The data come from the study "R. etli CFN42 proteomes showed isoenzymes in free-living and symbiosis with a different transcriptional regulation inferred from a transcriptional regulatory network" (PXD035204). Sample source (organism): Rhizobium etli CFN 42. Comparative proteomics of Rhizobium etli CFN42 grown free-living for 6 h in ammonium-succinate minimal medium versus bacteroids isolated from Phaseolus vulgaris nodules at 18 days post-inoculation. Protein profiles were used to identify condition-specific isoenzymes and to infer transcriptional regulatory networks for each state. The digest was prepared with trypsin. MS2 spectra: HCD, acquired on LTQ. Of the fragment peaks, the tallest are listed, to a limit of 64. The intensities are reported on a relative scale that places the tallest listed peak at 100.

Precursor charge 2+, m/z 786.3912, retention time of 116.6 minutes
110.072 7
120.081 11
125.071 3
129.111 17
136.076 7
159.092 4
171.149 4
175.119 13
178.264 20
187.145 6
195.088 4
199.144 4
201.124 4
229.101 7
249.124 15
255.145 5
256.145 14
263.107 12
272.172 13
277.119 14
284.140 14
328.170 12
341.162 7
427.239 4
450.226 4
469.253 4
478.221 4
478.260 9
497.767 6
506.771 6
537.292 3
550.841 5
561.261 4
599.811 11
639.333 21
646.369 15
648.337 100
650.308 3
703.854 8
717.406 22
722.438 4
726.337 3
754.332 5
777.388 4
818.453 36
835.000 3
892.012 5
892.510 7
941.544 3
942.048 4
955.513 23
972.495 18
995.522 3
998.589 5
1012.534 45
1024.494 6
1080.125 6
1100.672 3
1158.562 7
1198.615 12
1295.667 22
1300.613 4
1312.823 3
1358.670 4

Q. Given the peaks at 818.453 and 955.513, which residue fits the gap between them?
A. A gap of 137.060 fits histidine (H), residue mass 137.059.

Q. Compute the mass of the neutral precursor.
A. The value is 1570.768 Da, the product of (m/z − 1.00728) and 2.

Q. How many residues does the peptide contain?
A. Peptide length = 14 residues.

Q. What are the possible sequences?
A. FEPWGHTAGGFIPR (high)

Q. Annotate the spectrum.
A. [(175.119, "y1 +R"), (272.172, "y2 +P"), (646.369, "y6"), (717.406, "y7 +A"), (818.453, "y8 +T"), (955.513, "y9 +H"), (478.260, "y9^2+"), (1012.534, "y10 +G"), (506.771, "y10^2+"), (1198.615, "y11 +W"), (599.811, "y11^2+"), (1295.667, "y12 +P"), (648.337, "y12^2+"), (277.119, "b2 +FE"), (754.332, "b6"), (1300.613, "b12"), (255.145, "y2-NH3"), (469.253, "y9-H2O^2+"), (497.767, "y10-H2O^2+"), (639.333, "y12-H2O^2+"), (703.854, "y13-H2O^2+"), (249.124, "a2"), (726.337, "a6"), (777.388, "parent-H2O^2+"), (195.088, "internal-GH"), (256.145, "internal-PW-CO"), (284.140, "internal-PW"), (341.162, "internal-PWG"), (478.221, "internal-PWGH"), (650.308, "internal-PWGHTA"), (110.072, "immonium H"), (120.081, "immonium F"), (159.092, "immonium W")]

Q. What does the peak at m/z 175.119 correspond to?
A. m/z 175.119 is due to y1, that is, the last residue (R), charge 1+.